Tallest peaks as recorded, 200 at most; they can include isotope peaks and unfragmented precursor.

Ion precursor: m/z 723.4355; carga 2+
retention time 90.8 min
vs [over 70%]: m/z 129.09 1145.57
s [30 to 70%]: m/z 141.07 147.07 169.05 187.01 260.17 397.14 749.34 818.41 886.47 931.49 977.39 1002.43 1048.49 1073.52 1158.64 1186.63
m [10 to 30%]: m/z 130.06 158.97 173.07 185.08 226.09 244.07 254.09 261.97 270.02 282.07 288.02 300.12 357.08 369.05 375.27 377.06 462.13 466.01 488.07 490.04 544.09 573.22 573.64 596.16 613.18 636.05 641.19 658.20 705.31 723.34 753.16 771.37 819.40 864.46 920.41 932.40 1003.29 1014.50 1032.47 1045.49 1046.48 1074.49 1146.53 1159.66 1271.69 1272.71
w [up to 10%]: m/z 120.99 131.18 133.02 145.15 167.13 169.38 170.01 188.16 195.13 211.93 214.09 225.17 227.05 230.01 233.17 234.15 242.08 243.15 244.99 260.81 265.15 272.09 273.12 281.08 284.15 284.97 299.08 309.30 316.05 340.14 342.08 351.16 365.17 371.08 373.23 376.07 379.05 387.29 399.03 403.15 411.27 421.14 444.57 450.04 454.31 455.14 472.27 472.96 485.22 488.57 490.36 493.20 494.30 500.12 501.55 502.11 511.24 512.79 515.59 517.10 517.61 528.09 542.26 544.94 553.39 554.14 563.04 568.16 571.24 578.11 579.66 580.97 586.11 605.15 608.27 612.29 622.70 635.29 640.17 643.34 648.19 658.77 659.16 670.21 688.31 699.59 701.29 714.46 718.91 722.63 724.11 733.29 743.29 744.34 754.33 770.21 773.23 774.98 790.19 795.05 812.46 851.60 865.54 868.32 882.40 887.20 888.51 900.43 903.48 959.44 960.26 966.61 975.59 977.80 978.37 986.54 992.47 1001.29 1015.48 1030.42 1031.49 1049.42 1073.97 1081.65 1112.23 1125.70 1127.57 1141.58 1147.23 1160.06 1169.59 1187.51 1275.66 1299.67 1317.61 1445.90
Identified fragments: 147.07 y1+ +K, 260.17 y2+ +L, 373.23 y3+ +I, 888.51 y8+, 1141.58 y10+ +RP, 705.31 b5+, 818.41 b6+ +L, 931.49 b7+ +I, 1002.43 b8+ +A, 1073.52 b9+ +A, 1186.63 b10+ +I, 1299.67 b11+ +L, 129.09 y1-H2O+, 243.15 y2-NH3+, 288.02 b2-NH3+, 688.31 b5-NH3+, 1169.59 b10-NH3+, 1271.69 a11+, 819.40 b6+ isotope, 932.40 b7+ isotope, 1003.29 b8+ isotope, 1187.51 b10+ isotope
Proposed peptide: (carb)-FNRPFLIAAILK (60%) or another sequence or form (40%)
Precursor neutral mass: 1444.856 Da

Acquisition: Proteins were subjected to digestion with trypsin. Ion dissociation was performed by HCD. Expect fragment mass errors of up to 0.5 m/z.